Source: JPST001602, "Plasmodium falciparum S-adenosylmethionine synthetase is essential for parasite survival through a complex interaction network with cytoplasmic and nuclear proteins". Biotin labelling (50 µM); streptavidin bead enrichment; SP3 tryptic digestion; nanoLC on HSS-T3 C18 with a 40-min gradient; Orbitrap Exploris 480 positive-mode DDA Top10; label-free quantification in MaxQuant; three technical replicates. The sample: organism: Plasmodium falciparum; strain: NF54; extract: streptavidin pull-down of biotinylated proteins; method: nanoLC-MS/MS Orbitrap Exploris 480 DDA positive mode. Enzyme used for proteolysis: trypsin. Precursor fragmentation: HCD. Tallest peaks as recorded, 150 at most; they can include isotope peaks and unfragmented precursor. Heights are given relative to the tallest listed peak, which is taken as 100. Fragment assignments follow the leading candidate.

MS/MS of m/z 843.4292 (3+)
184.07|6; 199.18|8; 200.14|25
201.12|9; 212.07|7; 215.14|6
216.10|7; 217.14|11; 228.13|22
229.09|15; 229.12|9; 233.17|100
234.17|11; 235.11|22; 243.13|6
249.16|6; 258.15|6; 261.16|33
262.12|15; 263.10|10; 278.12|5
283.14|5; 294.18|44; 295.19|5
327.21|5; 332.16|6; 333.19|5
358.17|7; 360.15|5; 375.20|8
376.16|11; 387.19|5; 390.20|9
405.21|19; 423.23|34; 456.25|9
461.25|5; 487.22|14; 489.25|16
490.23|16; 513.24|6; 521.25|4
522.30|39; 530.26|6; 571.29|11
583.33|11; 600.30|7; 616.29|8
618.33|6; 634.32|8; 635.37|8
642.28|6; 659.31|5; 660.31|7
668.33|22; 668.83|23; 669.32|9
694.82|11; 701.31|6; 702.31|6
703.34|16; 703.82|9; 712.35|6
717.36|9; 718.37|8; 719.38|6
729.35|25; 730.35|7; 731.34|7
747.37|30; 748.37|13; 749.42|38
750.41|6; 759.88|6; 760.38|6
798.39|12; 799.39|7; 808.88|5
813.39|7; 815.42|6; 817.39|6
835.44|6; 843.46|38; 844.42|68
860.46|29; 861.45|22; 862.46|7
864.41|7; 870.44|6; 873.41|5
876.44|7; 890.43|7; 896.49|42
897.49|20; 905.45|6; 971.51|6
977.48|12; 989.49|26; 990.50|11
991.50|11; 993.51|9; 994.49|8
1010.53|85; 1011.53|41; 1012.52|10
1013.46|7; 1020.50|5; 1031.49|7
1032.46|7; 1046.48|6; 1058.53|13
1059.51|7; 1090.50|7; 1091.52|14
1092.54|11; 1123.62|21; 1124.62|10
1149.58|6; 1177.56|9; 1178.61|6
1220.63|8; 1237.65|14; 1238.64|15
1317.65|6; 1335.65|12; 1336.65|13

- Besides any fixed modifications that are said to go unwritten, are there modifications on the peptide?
  No modifications to list.

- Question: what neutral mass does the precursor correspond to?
  Computed: 2527.266 Da. Method: (m/z − 1.00728) × 3.

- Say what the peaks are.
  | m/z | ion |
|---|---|
| 200.14 | int IN-CO |
| 201.12 | int VE-CO |
| 216.10 | int TN |
| 228.13 | int IN |
| 229.09 | int NN |
| 229.12 | int VE |
| 233.17 | a2 |
| 234.17 | a2 isotope |
| 243.13 | int EI |
| 258.15 | int KE |
| 261.16 | b2 |
| 262.12 | int NF |
| 294.18 | y2 |
| 295.19 | y2 isotope |
| 327.21 | int NIV |
| 358.17 | b3-NH3 |
| 375.20 | b3 |
| 376.16 | int NFN |
| 405.21 | y3-H2O |
| 423.23 | y3 |
| 456.25 | int NIVE |
| 487.22 | int NDKE |
| 489.25 | int NLNF |
| 490.23 | b4 |
| 522.30 | y4 |
| 530.26 | b9-NH3++ |
| 600.30 | b5-H2O |
| 618.33 | b5 |
| 635.37 | y5 |
| 694.82 | b12-NH3++ |
| 703.34 | b12++ |
| 729.35 | b6-H2O |
| 730.35 | b6-H2O isotope |
| 747.37 | b6 |
| 748.37 | b6 isotope |
| 749.42 | y6 |
| 759.88 | b13++ |
| 760.38 | b13++ isotope |
| 860.46 | b7 |
| 890.43 | b15++ |
| 896.49 | y7 |
| 897.49 | y7 isotope |
| 989.49 | b8 |
| 990.50 | b8 isotope |
| 991.50 | b8 2nd isotope |
| 993.51 | y8-NH3 |
| 1010.53 | y8 |
| 1011.53 | y8 isotope |
| 1058.53 | b9-H2O |
| 1059.51 | b9-NH3 |
| 1123.62 | y9 |
| 1124.62 | y9 isotope |
| 1149.58 | a10 |
| 1177.56 | b10 |
| 1220.63 | y10-NH3 |
| 1237.65 | y10 |

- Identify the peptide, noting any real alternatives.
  {"FINDKEIESTNNLNFNIVEFK": "99%"}

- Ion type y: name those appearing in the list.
  y2, y3, y4, y5, y6, y7, y8, y9 and y10.